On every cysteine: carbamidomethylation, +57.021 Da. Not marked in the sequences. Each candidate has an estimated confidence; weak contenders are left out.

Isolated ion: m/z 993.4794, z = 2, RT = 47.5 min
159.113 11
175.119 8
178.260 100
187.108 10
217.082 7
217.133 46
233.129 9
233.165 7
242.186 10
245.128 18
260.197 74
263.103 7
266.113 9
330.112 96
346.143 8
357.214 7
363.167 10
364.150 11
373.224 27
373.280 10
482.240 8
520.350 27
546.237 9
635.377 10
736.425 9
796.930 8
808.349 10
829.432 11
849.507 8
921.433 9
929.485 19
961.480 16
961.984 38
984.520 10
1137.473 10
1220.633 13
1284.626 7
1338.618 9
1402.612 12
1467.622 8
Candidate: (pyro)-QAM(ox)PFKCM(ox)QLTDFILK [99%]
Chemical formula: C89H140N20O25S3
Calculated monoisotopic mass: 1984.9461 Da
Precursor error: -0.9 ppm
Share of listed intensity explained: 49%
Cleavages seen: 8 of 15
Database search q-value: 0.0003
Protein: Large ribosomal subunit protein eL14 (RPL14, P50914)
Position in protein: 48-63
Taxon: Homo sapiens
Observed mass: 1984.944 Da
Order taken from the database: Q1-M3, P4-K6, C7-Q9, L15-K16
Peak identities: 242.186 is y2-H2O, 260.197 is y2, 266.113 is b3-CH4SO, 330.112 is b3, 363.167 is b4-CH4SO, 364.150 is int TDF, 373.224 is int PFK, 373.280 is y3, 520.350 is y4, 635.377 is y5, 736.425 is y6, 808.349 is int PFKCM(ox)Q, 849.507 is y7, 961.480 is precursor-CH4SO^2+, 1220.633 is y10-CH4SO, 1284.626 is y10, 1402.612 is b12-CH4SO

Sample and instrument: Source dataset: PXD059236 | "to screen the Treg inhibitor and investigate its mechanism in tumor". Species of origin: Homo sapiens. Sample details: strain: HEK293T expressing RUNX1-Clu-Myc; genotype: overexpression of RUNX1-Clu-Myc; treatment: MG132 then Lanatoside C; dose: MG132 5 µM; time: MG132 1 h, then Lanatoside C 6 h. Protease for the digest: trypsin. The spectra come from Orbitrap Fusion Lumos, and fragmentation was by HCD.